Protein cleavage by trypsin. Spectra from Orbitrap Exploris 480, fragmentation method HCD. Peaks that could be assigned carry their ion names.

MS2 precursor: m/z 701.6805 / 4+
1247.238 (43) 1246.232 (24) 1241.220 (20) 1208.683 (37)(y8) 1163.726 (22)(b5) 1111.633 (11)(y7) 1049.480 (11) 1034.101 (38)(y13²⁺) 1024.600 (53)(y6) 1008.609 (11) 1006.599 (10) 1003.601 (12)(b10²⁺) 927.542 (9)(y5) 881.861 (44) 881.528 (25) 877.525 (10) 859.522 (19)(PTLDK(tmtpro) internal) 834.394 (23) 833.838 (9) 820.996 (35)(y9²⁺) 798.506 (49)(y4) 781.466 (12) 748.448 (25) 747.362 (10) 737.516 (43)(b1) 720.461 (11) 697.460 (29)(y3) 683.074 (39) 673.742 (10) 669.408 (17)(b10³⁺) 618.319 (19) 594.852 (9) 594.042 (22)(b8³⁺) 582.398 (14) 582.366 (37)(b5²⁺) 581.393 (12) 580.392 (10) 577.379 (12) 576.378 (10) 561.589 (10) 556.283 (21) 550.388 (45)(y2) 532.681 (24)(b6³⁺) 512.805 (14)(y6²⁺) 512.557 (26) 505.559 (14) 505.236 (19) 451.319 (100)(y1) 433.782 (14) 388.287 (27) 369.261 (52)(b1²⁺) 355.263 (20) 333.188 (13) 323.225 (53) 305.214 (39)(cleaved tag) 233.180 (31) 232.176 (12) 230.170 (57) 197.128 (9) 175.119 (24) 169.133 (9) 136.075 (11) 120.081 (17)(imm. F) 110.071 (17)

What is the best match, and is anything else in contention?
(tmtpro)-K(tmtpro)PTLDK(tmtpro)PSPETFVK(tmtpro), 99%

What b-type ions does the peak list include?
b1, b5, b6, b8 and b10.

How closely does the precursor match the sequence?
Error -2.6 ppm vs. calculated m/z 701.6823.

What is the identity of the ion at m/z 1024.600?
m/z 1024.600 corresponds to y6, i.e. the last 6 residues (PETFVK), charge 1+.